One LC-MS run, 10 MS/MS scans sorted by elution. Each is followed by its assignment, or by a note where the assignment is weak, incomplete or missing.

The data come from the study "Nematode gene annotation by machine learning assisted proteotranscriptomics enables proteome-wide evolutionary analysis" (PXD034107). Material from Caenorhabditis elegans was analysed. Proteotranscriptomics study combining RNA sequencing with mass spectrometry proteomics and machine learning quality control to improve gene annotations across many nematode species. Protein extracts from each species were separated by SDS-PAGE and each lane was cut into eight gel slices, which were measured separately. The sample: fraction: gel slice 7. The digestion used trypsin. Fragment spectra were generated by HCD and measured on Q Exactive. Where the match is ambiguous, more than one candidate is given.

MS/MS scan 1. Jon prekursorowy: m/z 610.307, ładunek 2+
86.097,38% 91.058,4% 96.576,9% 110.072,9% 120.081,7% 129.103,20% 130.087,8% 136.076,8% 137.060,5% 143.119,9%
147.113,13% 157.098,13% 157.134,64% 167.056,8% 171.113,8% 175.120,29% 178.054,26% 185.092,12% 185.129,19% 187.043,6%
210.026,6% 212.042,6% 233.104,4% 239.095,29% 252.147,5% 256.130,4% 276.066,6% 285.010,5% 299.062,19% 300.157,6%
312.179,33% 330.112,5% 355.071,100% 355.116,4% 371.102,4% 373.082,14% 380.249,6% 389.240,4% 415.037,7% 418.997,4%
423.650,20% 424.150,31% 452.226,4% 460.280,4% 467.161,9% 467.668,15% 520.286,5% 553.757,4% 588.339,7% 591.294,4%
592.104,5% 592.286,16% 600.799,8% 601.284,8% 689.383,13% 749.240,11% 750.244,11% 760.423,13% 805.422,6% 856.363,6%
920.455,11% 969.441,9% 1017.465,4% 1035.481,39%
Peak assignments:
  147.113 y1
  389.240 y3
  460.280 y4
  588.339 y5
  689.383 y6
  760.423 y7
  920.455 y8
  1035.481 y9
  185.129 b2
  300.157 b3
  129.103 y1-H2O
  130.087 y1-NH3
  1017.465 y9-H2O
  157.134 a2
  86.097 imm. L/I
Putative peptide: AIDC[Carbamidomethyl]ATQALEK
Chance of being right: 99%
Runners-up: none found
Mods: carbamidomethylation on C4

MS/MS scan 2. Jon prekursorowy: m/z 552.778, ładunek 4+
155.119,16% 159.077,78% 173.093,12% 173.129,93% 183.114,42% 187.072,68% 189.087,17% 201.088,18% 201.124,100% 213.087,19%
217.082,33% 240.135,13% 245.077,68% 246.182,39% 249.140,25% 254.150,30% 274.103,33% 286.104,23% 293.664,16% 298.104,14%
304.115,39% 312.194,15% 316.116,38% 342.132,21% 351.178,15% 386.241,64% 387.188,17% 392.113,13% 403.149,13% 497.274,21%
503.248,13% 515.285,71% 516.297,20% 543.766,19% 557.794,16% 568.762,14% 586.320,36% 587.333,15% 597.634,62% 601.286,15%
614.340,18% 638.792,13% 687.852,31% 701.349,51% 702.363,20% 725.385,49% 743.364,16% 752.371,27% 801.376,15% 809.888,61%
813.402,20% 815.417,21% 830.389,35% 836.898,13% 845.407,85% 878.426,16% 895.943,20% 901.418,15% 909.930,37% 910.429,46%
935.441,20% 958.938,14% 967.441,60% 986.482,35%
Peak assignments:
  246.182 y2
  687.852 y13++
  752.371 y14++
  809.888 y15++
  845.407 y16++
  909.930 y17++
  967.441 y18++
  201.124 b2
  387.188 b4
  743.364 y14-H2O++
  801.376 y15-NH3++
  836.898 y16-NH3++
  901.418 y17-NH3++
  958.938 y18-NH3++
  183.114 b2-H2O
  254.150 b3-H2O
  173.129 a2
  910.429 y17++ isotope
Putative peptide: LSADEADELLKGVEDGEGMVK with an M+3 precursor
Chance of being right: 60%
Runners-up: other (prob. 40%)

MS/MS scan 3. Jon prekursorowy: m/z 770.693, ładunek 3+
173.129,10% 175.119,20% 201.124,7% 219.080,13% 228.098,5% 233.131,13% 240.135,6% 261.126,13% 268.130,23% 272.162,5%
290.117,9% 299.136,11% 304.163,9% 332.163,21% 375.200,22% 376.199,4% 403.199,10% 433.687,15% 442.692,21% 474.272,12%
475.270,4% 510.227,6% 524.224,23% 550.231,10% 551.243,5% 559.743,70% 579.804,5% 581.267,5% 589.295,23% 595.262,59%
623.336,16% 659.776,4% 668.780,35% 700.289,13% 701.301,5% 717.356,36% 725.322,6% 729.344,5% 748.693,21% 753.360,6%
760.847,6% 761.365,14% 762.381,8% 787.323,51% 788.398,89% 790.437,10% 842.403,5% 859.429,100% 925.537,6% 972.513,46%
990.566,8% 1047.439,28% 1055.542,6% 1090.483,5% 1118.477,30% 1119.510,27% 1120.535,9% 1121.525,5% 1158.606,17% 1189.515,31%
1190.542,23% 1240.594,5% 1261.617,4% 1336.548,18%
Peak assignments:
  1121.525 y9
  1118.477 b12
  559.743 b12++
  1189.515 b13
  595.262 b13++
  1336.548 b14
  668.780 b14++
  725.322 b15++
  240.135 b3-H2O
  659.776 b14-H2O++
  1090.483 a12
  332.163 int AM[Oxidation]L
Putative peptide: GSLC[Carbamidomethyl]ASGGKDGQAM[Oxidation]LWDLNEGK
Chance of being right: 35%
Runners-up: other (prob. 65%)

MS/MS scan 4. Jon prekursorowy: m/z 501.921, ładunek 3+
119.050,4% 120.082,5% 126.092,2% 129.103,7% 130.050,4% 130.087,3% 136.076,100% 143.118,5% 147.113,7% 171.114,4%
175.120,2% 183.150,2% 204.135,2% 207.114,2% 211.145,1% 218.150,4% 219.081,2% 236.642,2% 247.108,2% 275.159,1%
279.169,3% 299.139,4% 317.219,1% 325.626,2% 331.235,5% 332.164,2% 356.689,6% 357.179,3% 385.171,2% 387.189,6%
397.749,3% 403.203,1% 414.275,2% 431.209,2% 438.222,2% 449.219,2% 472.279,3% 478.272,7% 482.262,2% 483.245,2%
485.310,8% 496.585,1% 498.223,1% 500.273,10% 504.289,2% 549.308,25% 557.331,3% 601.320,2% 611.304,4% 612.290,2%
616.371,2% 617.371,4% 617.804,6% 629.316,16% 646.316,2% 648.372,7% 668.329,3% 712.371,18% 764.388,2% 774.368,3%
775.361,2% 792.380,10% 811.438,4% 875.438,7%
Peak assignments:
  147.113 y1
  218.150 y2
  331.235 y3
  478.272 y4
  549.308 y5
  275.159 y5++
  712.371 y6
  356.689 y6++
  875.438 y7
  438.222 y7++
  171.114 b1
  387.189 b3
  500.273 b4
  629.316 b5
  792.380 b6
  129.103 y1-H2O
  130.087 y1-NH3
  414.275 y4-CH4SO
  485.310 y5-CH4SO
  648.372 y6-CH4SO
  811.438 y7-CH4SO
  482.262 b4-H2O
  483.245 b4-NH3
  611.304 b5-H2O
  612.290 b5-NH3
  774.368 b6-H2O
  143.118 a1
  472.279 a4
  601.320 a5
  764.388 a6
  219.081 int AM[Oxidation]
  332.164 int AM[Oxidation]L
  403.203 int AM[Oxidation]LA
  136.076 imm. Y
Putative peptide: [Acetyl]-KSEIEYYAM[Oxidation]LAK
Chance of being right: 90%
Runners-up: none found
Mods: acetylation on the N-terminus and oxidation on M9

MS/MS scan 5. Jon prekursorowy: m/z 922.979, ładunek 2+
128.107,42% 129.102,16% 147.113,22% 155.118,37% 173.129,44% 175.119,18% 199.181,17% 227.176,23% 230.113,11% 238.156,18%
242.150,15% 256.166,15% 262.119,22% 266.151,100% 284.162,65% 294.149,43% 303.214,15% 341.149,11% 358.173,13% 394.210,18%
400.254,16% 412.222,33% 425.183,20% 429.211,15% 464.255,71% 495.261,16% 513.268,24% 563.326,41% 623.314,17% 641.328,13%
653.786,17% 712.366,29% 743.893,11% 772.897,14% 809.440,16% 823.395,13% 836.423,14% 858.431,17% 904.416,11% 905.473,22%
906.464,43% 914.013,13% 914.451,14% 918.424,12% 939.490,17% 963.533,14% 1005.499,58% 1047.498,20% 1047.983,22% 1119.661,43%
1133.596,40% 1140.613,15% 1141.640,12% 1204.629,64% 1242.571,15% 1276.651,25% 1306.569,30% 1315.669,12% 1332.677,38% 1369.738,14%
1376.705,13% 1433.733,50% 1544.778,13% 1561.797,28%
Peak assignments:
  147.113 y1
  294.149 y2
  464.255 y4
  563.326 y5
  906.464 y8
  1133.596 y10
  1204.629 y11
  1332.677 y12
  1433.733 y13
  1561.797 y14
  284.162 b2
  412.222 b3
  513.268 b4
  641.328 b5
  712.366 b6
  939.490 b8
  129.102 y1-H2O
  400.254 y4-CH4SO
  1315.669 y12-NH3
  1369.738 y13-CH4SO
  1544.778 y14-NH3
  836.423 y15-H2O++
  266.151 b2-H2O
  394.210 b3-H2O
  495.261 b4-H2O
  623.314 b5-H2O
  823.395 b7-NH3
  128.107 a1
  256.166 a2
  230.113 int QT
  358.173 int QQT
  429.211 int QTQA
Putative peptide: [Acetyl]-LQQTQAQVDEVVGIM[Oxidation]K
Chance of being right: 30%
Runners-up: other (prob. 70%)

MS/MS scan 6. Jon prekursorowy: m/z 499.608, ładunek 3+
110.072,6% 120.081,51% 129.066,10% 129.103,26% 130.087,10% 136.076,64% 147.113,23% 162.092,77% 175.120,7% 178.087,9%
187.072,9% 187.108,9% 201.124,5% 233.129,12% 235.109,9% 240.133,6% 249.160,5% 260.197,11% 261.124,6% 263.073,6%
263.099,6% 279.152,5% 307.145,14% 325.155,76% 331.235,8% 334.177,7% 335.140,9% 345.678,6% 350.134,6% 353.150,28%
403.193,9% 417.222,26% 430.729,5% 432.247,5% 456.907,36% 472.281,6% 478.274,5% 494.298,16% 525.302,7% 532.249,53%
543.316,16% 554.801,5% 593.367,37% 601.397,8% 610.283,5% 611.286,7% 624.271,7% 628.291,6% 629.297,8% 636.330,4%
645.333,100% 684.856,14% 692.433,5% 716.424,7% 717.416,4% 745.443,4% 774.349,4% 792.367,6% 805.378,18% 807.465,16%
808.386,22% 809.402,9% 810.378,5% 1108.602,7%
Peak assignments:
  147.113 y1
  260.197 y2
  331.235 y3
  494.298 y4
  593.367 y5
  692.433 y6
  807.465 y7
  472.281 b4
  543.316 b5
  345.678 b6++
  805.378 b7
  403.193 b7++
  129.103 y1-H2O
  130.087 y1-NH3
  525.302 b5-H2O
  478.274 p-CH4SO+++
  334.177 int VYA
  136.076 imm. Y
Putative peptide: [Acetyl]-KTVTAM[Oxidation]DVVYALK
Chance of being right: 45%
Runners-up: other (prob. 55%)

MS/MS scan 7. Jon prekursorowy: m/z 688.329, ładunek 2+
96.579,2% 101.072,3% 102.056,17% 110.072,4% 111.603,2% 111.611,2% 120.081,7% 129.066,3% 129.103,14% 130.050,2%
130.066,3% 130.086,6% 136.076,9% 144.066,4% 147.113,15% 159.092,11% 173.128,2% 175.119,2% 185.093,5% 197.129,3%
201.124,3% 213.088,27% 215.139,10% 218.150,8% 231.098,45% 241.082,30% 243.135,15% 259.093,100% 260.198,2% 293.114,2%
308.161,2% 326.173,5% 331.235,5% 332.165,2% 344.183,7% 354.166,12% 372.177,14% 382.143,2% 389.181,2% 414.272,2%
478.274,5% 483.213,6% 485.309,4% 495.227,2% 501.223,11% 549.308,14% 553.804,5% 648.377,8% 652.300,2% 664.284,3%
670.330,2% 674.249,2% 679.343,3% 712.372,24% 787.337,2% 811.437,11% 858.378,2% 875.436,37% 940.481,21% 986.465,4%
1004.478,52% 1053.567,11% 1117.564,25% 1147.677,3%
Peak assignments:
  147.113 y1
  218.150 y2
  331.235 y3
  478.274 y4
  549.308 y5
  712.372 y6
  875.436 y7
  1004.478 y8
  1117.564 y9
  130.050 b1
  259.093 b2
  372.177 b3
  501.223 b4
  664.284 b5
  129.103 y1-H2O
  130.086 y1-NH3
  201.124 y2-NH3
  414.272 y4-CH4SO
  485.309 y5-CH4SO
  648.377 y6-CH4SO
  811.437 y7-CH4SO
  940.481 y8-CH4SO
  986.465 y8-H2O
  1053.567 y9-CH4SO
  241.082 b2-H2O
  354.166 b3-H2O
  483.213 b4-H2O
  102.056 a1
  231.098 a2
  344.183 a3
  215.139 int EI-CO
  243.135 int EI
  293.114 int EY
  332.165 int AM[Oxidation]L
  382.143 int YAM[Oxidation]
  495.227 int YAM[Oxidation]L
  136.076 imm. Y
Putative peptide: [Acetyl]-SEIEYYAM[Oxidation]LAK
Chance of being right: 80%
Runners-up: other (prob. 20%)

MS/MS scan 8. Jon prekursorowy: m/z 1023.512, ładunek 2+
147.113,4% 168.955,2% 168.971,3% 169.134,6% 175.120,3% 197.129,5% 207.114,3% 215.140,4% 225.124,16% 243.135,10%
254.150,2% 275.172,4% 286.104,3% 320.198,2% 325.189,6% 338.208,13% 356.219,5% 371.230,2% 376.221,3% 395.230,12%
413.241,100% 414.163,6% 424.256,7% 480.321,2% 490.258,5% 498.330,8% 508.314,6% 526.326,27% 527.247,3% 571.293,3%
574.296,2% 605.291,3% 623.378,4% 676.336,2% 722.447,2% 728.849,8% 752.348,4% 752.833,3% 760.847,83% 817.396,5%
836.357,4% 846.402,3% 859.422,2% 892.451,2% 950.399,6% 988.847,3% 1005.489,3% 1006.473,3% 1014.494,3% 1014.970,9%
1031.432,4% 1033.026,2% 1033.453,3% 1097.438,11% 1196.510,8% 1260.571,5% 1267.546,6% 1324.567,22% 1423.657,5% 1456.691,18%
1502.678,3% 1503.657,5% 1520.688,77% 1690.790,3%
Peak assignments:
  147.113 y1
  275.172 y3
  376.221 y4
  490.258 y5
  605.291 y6
  836.357 y8
  950.399 y9
  1097.438 y10
  1196.510 y11
  1267.546 y12
  1324.567 y13
  1520.688 y15
  760.847 y15++
  817.396 y16++
  1690.790 y17
  243.135 b2
  356.219 b3
  413.241 b4
  526.326 b5
  623.378 b6
  722.447 b7
  1260.571 y13-CH4SO
  1456.691 y15-CH4SO
  1502.678 y15-H2O
  1503.657 y15-NH3
  728.849 y15-CH4SO++
  225.124 b2-H2O
  338.208 b3-H2O
  395.230 b4-H2O
  508.314 b5-H2O
  215.140 a2
  498.330 a5
  1014.494 p-H2O++
  169.134 int PV-CO
  197.129 int PV
  254.150 int PVG
  325.189 int PVGA
  371.230 int SLGL
  424.256 int PVGAV
  571.293 int PVGAVM[Oxidation]
Putative peptide: [Acetyl]-ISLGLPVGAVM[Oxidation]NC[Carbamidomethyl]ADNTGAK
Chance of being right: 75%
Runners-up: other (prob. 25%)

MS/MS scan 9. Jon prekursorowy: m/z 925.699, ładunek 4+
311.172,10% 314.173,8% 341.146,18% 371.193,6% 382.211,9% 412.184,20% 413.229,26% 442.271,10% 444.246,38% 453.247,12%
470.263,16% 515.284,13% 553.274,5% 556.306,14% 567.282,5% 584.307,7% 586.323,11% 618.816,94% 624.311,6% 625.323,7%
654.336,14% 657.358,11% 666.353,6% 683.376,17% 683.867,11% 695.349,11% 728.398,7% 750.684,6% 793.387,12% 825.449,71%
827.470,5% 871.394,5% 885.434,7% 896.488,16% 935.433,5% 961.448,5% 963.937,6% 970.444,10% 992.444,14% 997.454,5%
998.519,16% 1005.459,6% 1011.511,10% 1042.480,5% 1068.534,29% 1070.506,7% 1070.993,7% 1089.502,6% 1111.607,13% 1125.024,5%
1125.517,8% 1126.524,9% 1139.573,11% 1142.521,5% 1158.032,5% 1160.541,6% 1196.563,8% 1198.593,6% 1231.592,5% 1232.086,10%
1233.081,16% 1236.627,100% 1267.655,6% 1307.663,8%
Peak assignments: nothing assigned
Putative peptide: no confident match

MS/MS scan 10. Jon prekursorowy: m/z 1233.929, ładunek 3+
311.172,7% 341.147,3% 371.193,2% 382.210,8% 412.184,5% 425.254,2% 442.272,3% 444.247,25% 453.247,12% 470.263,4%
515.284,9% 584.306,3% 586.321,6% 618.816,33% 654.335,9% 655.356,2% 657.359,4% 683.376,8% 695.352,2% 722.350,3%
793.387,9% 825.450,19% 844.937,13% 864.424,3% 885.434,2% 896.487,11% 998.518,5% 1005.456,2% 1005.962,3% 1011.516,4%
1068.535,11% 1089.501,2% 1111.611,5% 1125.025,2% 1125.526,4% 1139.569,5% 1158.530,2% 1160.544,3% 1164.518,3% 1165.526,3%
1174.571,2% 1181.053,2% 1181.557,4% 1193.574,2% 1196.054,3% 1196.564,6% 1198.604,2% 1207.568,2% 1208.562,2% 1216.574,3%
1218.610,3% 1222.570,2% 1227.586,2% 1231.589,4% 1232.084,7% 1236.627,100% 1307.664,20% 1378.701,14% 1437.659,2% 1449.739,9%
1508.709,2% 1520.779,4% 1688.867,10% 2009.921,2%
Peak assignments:
  1236.627 y11
  618.816 y11++
  1307.664 y12
  654.335 y12++
  1378.701 y13
  1218.610 y11-H2O
Putative peptide: EEGEAFAREHGLVFMETSAKTAANVEEAFIDTAK with an M+1 precursor
Chance of being right: 30%
Runners-up: other (prob. 70%)